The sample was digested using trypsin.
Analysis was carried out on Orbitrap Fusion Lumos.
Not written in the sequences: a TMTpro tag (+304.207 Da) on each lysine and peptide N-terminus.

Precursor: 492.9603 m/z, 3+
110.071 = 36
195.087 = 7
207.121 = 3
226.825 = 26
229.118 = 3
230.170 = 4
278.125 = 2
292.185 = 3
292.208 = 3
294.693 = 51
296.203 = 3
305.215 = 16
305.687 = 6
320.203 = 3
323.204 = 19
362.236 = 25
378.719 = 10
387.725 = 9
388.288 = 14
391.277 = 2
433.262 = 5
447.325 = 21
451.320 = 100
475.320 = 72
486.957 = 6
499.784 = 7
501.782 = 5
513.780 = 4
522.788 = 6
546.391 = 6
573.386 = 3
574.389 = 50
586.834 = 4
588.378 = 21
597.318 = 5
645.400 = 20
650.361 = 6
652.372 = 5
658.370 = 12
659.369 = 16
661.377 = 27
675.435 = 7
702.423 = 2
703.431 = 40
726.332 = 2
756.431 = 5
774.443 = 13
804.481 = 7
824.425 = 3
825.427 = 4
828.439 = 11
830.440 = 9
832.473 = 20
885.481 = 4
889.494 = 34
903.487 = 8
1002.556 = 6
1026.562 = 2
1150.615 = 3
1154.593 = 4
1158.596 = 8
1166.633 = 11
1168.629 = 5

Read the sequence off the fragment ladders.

The precursor has m/z 492.9603 and charge 3+, which gives a neutral mass of 1475.859 Da.

With water plus a proton (19.018) as the starting point, the y ladder from the C-terminus reads:
y1 451.320: +432.302 = K(+304.21)
y2 588.378: +137.058 = H
y3 645.400: +57.022 = G
y4 774.443: +129.043 = E
y5 903.487: +129.044 = E
y6 1002.556: +99.069 = V
From the final y ion to the whole peptide (MH+): 474.31 = a gap, perhaps A + V, or G + L/I, after taking off the terminal +304.21

The b ions, taken from the N-terminus, build up from a proton (1.007):
b1 362.236: +361.229 = G with the terminal +304.21
b2 475.320: +113.084 = L/I
b3 574.389: +99.069 = V
b4 703.431: +129.042 = E
b5 832.473: +129.042 = E
b6 889.494: +57.021 = G
b7 1026.562: +137.068 = H
From the end of the b ladder to the whole peptide (MH+, less water): 432.29 = K(+304.21)

matched_peptide = GIVEEGHK; calculated_mass = 1475.859 Da. Note that the steps do not separate L from I.

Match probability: 99%
Annotated peaks:
ion	m/z
y1	451.320
y2	588.378
y2²⁺	294.693
y3	645.400
y3²⁺	323.204
y4	774.443
y4²⁺	387.725
y5	903.487
y6	1002.556
y6²⁺	501.782
b1	362.236
b2	475.320
b3	574.389
b4	703.431
b5	832.473
b6	889.494
b7	1026.562
b7²⁺	513.780
y4-H2O	756.431
y4-H2O²⁺	378.719
y5-H2O	885.481
a2	447.325
a3	546.391
a4	675.435
a5	804.481
parent-H2O³⁺	486.957
internal-GH	195.087
internal-VE	229.118
imm H	110.071
cleaved tag	305.215